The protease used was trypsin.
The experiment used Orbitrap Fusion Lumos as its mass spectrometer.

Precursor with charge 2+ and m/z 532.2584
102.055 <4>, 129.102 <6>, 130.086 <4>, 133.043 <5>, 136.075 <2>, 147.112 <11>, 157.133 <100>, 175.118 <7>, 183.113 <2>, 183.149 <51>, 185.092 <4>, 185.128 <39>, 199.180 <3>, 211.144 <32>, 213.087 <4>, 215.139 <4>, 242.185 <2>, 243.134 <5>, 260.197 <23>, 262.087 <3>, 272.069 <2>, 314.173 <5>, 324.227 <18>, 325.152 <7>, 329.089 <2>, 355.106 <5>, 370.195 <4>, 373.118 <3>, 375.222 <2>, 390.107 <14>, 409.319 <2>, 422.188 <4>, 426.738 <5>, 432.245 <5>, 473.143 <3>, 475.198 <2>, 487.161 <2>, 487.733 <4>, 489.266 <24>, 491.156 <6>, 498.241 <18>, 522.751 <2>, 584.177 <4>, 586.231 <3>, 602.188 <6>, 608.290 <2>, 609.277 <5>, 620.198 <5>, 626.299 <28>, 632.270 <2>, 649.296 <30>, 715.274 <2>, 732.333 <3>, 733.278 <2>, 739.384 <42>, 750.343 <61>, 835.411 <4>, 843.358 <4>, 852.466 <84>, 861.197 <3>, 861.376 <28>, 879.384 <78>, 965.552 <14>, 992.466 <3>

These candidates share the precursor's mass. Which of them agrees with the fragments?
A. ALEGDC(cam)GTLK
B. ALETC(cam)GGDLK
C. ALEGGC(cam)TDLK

Result: B, ALETC(cam)GGDLK.

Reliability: 0.99
Peak assignments: immonium E 102.055; y1-H2O 129.102; y1-NH3 130.086; immonium C(cam) 133.043; y1 147.112; a2 157.133; b2 185.128; int(LE-CO) 215.139; y2-H2O 242.185; int(LE) 243.134; y2 260.197; int(TC(cam)) 262.087; b3 314.173; y6++ 325.152; y3 375.222; int(C(cam)GGD) 390.107; y4 432.245; y9-H2O++ 487.733; y5 489.266; b6 632.270; y6 649.296; y7-H2O 732.333; y7 750.343; y8-H2O 861.376; y8 879.384; y9 992.466